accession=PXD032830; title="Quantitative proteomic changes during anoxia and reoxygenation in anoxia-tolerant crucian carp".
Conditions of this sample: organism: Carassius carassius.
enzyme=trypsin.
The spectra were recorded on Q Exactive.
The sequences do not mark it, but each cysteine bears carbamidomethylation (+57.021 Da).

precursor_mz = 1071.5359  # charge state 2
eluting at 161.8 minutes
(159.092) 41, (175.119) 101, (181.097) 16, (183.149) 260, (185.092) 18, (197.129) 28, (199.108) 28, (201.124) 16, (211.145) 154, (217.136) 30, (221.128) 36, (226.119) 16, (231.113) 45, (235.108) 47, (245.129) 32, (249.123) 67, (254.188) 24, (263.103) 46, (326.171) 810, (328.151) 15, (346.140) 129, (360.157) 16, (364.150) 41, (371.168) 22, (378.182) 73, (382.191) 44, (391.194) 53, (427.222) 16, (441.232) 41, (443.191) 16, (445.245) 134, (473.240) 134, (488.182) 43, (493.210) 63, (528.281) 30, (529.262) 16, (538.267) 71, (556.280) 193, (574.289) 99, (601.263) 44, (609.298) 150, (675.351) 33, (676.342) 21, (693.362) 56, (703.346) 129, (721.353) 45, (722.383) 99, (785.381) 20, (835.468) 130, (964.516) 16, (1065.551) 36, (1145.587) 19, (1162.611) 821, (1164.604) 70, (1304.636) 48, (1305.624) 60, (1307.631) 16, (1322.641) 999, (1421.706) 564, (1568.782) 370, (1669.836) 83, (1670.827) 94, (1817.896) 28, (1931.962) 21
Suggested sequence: PLDFTFVCPTEIIAFSER (0.99)
PTMs: only the fixed ones
Formula: C99H148N22O29S
Theoretical neutral mass: 2141.0503 Da
Precursor error: +3.2 ppm
Share of listed intensity explained: 89%
Bond coverage: 15 of 17
Specificity: one end was not made by the enzyme
Annotated peaks:
175.119: y1
181.097: internal PT-H2O
183.149: a2
199.108: internal PT
211.145: b2
221.128: internal FT-CO
231.113: internal FT-H2O
235.108: internal FS
249.123: internal FT
263.103: internal DF
326.171: b3
328.151: internal PTE
346.140: internal DFT-H2O
364.150: internal DFT
391.194: y3
441.232: internal PTEI
445.245: a4
473.240: b4
488.182: internal CPTE
538.267: y4
556.280: b5-H2O
574.289: b5
609.298: y5
693.362: a6
703.346: b6-H2O
721.353: b6
722.383: y6
835.468: y7
964.516: y8
1065.551: y9
1145.587: y10-NH3
1162.611: y10
1304.636: y11-H2O
1305.624: y11-NH3
1322.641: y11
1421.706: y12
1568.782: y13
1669.836: y14
1670.827: y14 iso1